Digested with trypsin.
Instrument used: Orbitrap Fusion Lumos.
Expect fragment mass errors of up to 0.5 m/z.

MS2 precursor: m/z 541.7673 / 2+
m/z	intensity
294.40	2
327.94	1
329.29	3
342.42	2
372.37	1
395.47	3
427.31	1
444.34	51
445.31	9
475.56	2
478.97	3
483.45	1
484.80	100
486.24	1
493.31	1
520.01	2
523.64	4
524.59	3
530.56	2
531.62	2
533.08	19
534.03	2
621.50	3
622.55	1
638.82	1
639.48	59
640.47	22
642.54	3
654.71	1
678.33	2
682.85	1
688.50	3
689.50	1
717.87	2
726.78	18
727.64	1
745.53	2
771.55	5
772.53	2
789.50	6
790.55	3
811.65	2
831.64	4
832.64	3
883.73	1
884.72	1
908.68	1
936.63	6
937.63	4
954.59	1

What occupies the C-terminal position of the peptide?
Lysine, i.e. K.

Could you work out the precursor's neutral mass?
By the relation M = (m/z − 1.00728) × 2, M is 1081.520 Da.

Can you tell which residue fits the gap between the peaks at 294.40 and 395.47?
The gap equals 101.07 and corresponds to threonine (T), which has a residue mass of 101.05.

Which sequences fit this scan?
{"DRGDPFTFK": "99%"}

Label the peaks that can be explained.
294.40 -> y2, 329.29 -> b3, 395.47 -> y3, 444.34 -> b4, 445.31 -> b4 13C, 533.08 -> parent-H2O 2+, 621.50 -> y5-H2O, 639.48 -> y5, 640.47 -> y5 13C, 688.50 -> b6, 689.50 -> b6 13C, 771.55 -> b7-H2O, 789.50 -> b7, 790.55 -> b7 13C, 811.65 -> y7, 936.63 -> b8, 937.63 -> b8 13C

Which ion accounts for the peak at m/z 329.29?
The ion b3 gives the peak at m/z 329.29; it corresponds to the first 3 residues (DRG), charge 1+.